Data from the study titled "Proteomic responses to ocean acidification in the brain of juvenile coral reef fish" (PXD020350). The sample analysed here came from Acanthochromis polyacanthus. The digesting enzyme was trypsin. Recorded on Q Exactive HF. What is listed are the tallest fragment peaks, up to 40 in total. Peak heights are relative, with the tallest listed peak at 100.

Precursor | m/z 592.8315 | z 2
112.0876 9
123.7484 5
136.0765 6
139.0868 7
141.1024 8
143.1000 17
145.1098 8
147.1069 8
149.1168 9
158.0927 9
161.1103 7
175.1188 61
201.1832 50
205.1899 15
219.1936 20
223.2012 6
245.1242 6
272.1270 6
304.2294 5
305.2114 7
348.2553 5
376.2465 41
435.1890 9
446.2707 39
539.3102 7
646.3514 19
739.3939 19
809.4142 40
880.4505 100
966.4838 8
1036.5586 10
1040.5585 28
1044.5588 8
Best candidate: [+304.2054]-AYAEAISR [98%]
Error: -1.6 ppm | Intensity explained: 46% | Bond coverage: 4 of 7 | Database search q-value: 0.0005 | Neutral mass: 1183.648 Da
Fragment matches: 112.0876 = immonium R-NH3, 136.0765 = immonium Y, 158.0927 = y1-NH3, 175.1188 = y1, 245.1242 = y2-NH3, 305.2114 = whole tag, 348.2553 = a1, 376.2465 = b1, 435.1890 = int YAEA, 446.2707 = y4, 539.3102 = b2, 646.3514 = y6, 739.3939 = b4, 809.4142 = y7